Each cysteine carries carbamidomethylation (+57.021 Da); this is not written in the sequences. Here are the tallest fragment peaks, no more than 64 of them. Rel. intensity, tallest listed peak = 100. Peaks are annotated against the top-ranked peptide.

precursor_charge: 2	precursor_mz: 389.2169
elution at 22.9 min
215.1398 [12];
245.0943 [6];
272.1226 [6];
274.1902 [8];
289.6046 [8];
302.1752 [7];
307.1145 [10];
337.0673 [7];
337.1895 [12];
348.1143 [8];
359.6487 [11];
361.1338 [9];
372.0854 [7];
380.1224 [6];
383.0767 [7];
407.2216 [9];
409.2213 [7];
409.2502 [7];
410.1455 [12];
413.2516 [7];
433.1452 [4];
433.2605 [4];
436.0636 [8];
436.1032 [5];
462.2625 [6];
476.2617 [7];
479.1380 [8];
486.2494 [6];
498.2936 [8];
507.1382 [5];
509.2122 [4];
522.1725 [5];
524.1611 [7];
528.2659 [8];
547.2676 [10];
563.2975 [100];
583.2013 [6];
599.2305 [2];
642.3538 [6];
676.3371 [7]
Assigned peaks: 563.2975 y5; 215.1398 b2; 274.1902 y2; 302.1752 b3; 476.2617 y4
Candidate peptides: {"TISAMVR": "75%"}
Observed mass: 776.419 Da

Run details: This sample is of Caulobacter vibrioides NA1000 origin. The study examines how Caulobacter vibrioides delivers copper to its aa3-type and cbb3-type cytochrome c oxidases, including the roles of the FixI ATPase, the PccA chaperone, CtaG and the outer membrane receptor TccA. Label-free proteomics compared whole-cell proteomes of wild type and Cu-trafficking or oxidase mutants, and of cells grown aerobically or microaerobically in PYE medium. Conditions of this sample: strain: NA1000; material: whole cells. Digestion protease: trypsin. Instrument = timsTOF Pro.